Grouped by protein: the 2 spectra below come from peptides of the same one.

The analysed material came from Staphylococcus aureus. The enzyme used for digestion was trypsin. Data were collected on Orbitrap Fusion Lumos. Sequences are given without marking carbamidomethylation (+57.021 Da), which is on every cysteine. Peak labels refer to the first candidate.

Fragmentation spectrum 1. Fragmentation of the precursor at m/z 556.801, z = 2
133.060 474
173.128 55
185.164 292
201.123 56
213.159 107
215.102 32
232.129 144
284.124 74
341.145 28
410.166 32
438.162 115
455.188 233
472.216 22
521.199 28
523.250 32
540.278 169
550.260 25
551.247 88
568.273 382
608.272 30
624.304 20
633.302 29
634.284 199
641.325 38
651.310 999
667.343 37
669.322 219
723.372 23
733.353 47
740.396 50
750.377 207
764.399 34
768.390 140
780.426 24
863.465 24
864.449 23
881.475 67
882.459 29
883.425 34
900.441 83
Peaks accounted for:
  133.060 y1
  232.129 y2
  900.441 y9
  213.159 b2
  667.343 b7
  780.426 b8
  881.475 b9
  215.102 y2-NH3
  883.425 y9-NH3
  863.465 b9-H2O
  864.449 b9-NH3
  185.164 a2
  284.124 internal PGE
  341.145 internal PGEG
  455.188 internal PGEGN
  568.273 internal PGEGNI
Call: LVPGEGNITVN
Estimated confidence: 0.99

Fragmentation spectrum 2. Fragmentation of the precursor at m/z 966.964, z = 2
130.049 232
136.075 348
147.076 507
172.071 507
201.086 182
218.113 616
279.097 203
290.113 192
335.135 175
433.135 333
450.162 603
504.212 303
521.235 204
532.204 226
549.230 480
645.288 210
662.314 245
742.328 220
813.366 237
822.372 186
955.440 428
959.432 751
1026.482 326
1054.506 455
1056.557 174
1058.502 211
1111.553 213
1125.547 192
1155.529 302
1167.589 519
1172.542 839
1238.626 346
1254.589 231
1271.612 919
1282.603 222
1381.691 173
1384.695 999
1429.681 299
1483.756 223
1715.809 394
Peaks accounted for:
  147.076 y1
  218.113 y2
  822.372 y9
  959.432 y10
  1058.502 y11
  1172.542 y12
  1271.612 y13
  1384.695 y14
  1483.756 y15
  172.071 b2
  335.135 b3
  450.162 b4
  549.230 b5
  662.314 b6
  1111.553 b10
  1429.681 b14
  1715.809 b17
  130.049 y1-NH3
  201.086 y2-NH3
  521.235 y11-NH3++
  1254.589 y13-NH3
  433.135 b4-NH3
  532.204 b5-NH3
  645.288 b6-NH3
  279.097 internal YD
  136.075 Y immonium
Call: GNYDVLVNVHGGGFTGQAQ
Estimated confidence: 0.99

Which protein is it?
Small ribosomal subunit protein uS9 (rpsI, P66645).

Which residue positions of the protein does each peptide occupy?
LVPGEGNITVN (21-31), GNYDVLVNVHGGGFTGQAQ (59-77).

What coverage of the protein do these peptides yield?
Covered: 30 of 130 residues = 23%.